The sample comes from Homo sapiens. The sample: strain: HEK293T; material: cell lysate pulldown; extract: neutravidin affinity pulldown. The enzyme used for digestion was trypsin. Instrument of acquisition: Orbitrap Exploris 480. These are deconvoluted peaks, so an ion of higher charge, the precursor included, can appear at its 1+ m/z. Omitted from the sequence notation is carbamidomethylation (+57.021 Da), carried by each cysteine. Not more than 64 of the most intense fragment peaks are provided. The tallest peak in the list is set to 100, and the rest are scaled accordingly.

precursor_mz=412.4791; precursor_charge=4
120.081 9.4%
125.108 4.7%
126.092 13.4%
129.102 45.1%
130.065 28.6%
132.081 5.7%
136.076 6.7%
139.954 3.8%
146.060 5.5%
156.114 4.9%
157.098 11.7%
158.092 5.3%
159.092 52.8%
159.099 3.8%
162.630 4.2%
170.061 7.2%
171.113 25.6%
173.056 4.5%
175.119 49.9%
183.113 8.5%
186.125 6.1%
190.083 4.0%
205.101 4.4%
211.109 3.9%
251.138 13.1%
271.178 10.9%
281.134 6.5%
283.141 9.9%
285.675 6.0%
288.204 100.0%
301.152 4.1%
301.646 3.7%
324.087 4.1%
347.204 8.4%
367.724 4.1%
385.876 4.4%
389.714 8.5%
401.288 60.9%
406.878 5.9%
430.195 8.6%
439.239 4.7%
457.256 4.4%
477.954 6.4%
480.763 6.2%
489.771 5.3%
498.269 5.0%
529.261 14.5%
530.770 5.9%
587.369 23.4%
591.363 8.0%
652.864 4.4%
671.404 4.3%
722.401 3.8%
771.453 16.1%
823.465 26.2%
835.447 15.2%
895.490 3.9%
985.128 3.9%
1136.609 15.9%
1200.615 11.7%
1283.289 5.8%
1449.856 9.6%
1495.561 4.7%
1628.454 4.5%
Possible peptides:
* N[+0.9840]GK[+42.0106]EVLKTM[+15.9949]WLLR (confidence 50%)
* NGK[+42.0106]EVLKTM[+15.9949]WLLR as its M+1 isotope (confidence 20%)
* NGKEVLK[+42.0106]TM[+15.9949]WLLR as its M+1 isotope (confidence 15%)
* [+42.0106]-NGKEVLKTM[+15.9949]WLLR as its M+1 isotope (confidence 5%)
Protein: Avidin (AVD, P02701); Species: Gallus gallus; Precursor neutral mass: 1645.887 Da
Assignments for the leading candidate: immonium K(ac)-NH3 = 126.092, y1-NH3 = 158.092, immonium W = 159.092, b2 = 173.056, y1 = 175.119, y2-NH3 = 271.178, y4-NH3^2+ = 285.675, y2 = 288.204, y3 = 401.288, b8^2+ = 457.256, b9^2+ = 530.770, y4 = 587.369, y6-CH4SO = 771.453, y6 = 835.447, b8-H2O = 895.490